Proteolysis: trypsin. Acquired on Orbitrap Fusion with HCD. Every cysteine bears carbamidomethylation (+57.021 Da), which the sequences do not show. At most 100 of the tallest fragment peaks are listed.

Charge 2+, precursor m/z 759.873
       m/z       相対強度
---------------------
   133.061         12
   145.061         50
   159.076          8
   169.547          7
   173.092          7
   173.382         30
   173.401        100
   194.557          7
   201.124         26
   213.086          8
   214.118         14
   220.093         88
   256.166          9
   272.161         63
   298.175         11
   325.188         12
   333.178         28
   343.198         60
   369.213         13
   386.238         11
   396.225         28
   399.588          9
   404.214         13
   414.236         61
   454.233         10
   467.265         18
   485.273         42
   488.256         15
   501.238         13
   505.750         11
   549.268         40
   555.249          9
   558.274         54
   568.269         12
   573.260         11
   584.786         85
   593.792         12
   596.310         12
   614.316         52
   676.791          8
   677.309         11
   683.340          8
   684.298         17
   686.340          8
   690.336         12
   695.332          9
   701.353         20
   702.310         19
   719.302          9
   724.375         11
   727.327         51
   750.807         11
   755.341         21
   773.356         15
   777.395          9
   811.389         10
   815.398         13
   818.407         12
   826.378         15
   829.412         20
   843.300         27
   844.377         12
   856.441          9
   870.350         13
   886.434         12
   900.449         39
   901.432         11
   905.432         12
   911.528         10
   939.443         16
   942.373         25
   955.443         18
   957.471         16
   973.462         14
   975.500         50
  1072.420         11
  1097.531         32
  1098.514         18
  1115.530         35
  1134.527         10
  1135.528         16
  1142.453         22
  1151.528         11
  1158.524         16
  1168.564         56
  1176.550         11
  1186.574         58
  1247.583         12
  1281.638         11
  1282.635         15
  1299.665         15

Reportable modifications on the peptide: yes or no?
No, none.

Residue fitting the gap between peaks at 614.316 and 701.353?
With a residue mass of 87.032, serine (S) matches the gap of 87.037.

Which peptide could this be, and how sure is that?
SALAAAESQANTALSGG [99%]

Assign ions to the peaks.
y2 at 133.06; internal SG at 145.06; b2 at 159.08; internal TA at 173.09; internal LS at 201.12; internal AAA at 214.12; y3 at 220.09; internal ALA at 256.17; b3 at 272.16; b4-H2O at 325.19; y4 at 333.18; b4 at 343.20; a5 at 386.24; b5-H2O at 396.23; y5 at 404.21; b5 at 414.24; b6-H2O at 467.27; b6 at 485.27; b7-H2O at 596.31; b7 at 614.32; b8-H2O at 683.34; y8 at 690.34; b8 at 701.35; b9-H2O at 811.39; y9 at 818.41; b9 at 829.41; b10 at 900.45; y10 at 905.43; b12-H2O at 1097.53; b12-NH3 at 1098.51; b12 at 1115.53; y13-H2O at 1158.52; b13-H2O at 1168.56; y13 at 1176.55; b13 at 1186.57; y14 at 1247.58; b14-H2O at 1281.64; b14-NH3 at 1282.64; b14 at 1299.67

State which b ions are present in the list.
b2, b3, b4, b5, b6, b7, b8, b9, b10, b12, b13 and b14.